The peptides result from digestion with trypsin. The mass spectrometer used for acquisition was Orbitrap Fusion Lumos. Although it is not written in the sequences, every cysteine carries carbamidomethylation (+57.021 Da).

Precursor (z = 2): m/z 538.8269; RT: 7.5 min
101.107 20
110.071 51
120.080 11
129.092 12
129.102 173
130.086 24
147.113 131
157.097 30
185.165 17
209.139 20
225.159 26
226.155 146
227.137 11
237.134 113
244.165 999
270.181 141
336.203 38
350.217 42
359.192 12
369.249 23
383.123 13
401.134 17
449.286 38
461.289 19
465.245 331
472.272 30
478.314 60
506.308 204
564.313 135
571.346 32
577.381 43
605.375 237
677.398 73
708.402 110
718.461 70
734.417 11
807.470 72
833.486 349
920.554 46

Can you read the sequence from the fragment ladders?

A precursor at m/z 538.8269 with charge 2+ means a neutral mass of 1075.639 Da.

The y series goes from the C-terminus, and its starting value is water plus a proton (19.018):
y1 147.113: +128.095 = K
y2 244.165: +97.052 = P
y3 359.192: +115.027 = D
y4 472.272: +113.080 = L/I
y5 571.346: +99.074 = V
y6 708.402: +137.056 = H
y7 807.470: +99.068 = V
y8 920.554: +113.084 = L/I
Going from the last y ion to the whole peptide (MH+): 156.09 = perhaps R, or G + V (order unknown)

b series, N-terminal end first, starting from the mass of a proton (1.007):
b? 157.097: +156.090 = perhaps R, or G + V (order unknown)
b? 270.181: +113.084 = L/I
b? 369.249: +99.068 = V
b? 506.308: +137.059 = H
b? 605.375: +99.067 = V
b? 718.461: +113.086 = L/I
b? 833.486: +115.025 = D
Delta (MH+ - H2O - last b): 225.15 = perhaps K + P (order unknown)

Putting the steps together: <gap 156.090>LVHVLDPK. This is not a full sequence. Any L could be I.

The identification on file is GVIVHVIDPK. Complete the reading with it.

Gap 156.090 -> GV (156.090)
The peptide's calculated mass is 1075.639 Da.

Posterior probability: 0.99
Peak assignments: {"101.107": "imm(K)", "110.071": "imm(H)", "129.102": "a2", "130.086": "y1-NH3", "147.113": "y1", "157.097": "b2", "209.139": "VH-CO internal", "226.155": "y2-H2O", "227.137": "y2-NH3", "237.134": "VH internal", "244.165": "y2", "270.181": "b3", "336.203": "VHV internal", "350.217": "IVH internal", "359.192": "y3", "369.249": "b4", "449.286": "VIVH internal", "465.245": "HVID internal", "472.272": "y4", "478.314": "a5", "506.308": "b5", "571.346": "y5", "577.381": "a6", "605.375": "b6", "708.402": "y6", "718.461": "b7", "807.470": "y7", "833.486": "b8", "920.554": "y8"}